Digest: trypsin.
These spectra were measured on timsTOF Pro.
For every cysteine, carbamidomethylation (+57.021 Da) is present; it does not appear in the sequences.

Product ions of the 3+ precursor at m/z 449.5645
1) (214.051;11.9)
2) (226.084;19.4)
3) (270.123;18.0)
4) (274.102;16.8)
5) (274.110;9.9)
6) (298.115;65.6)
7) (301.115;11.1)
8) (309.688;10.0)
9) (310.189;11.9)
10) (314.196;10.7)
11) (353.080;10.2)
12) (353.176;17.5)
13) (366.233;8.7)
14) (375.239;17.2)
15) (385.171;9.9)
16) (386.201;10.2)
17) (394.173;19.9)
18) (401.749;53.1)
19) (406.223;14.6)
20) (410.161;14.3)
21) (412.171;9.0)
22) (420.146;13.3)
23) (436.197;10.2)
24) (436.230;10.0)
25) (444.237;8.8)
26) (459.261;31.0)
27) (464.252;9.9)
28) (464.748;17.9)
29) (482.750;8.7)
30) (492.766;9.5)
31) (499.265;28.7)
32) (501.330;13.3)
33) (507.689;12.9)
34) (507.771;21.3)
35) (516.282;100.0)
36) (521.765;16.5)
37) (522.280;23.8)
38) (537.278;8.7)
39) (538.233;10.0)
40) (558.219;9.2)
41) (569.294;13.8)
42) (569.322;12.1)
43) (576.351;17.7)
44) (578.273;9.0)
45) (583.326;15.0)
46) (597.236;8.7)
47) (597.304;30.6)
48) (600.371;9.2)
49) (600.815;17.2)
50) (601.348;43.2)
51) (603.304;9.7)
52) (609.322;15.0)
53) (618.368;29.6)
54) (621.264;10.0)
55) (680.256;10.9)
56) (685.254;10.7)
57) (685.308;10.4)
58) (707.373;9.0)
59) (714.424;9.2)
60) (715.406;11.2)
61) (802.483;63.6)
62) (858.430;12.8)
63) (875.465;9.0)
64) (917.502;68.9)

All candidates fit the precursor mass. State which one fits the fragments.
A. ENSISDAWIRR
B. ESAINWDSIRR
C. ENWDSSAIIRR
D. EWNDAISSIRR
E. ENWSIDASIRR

Answer: D, EWNDAISSIRR.

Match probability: 99%
Fragment assignments:
298.115: b2-H2O+
301.115: int. NDA
309.688: y5++
314.196: y2-NH3+
366.233: y6++
401.749: y7++
459.261: y8++
507.771: y9-NH3++
516.282: y9++
578.273: b10-NH3++
600.815: y10-NH3++
609.322: y10++
618.368: y5+
714.424: y6-NH3+
802.483: y7+